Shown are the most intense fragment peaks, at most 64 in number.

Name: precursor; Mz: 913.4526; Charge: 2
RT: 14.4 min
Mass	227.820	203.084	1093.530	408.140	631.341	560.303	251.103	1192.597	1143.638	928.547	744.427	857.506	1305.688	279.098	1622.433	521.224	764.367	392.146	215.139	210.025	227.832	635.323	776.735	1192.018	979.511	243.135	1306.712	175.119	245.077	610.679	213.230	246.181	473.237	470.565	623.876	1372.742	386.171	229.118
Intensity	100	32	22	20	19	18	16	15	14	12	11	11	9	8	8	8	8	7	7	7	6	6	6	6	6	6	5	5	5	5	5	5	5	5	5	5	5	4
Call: DYELLVDTLEQQFGR
Match probability: 99%
Calculated mass: 1824.8894 Da
Precursor error: +0.7 ppm
Order not shown by the fragments: D1-Y2, D7-L9, Q11-G14
Interpreted peaks: y1 (175.119), y5 (635.323), y6 (764.367), y9 (1093.530), y10 (1192.597), y11 (1305.688), b2 (279.098), b3 (408.140), b4 (521.224), a2 (251.103)

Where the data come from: Enzyme: trypsin. Source instrument: Orbitrap Exploris 240.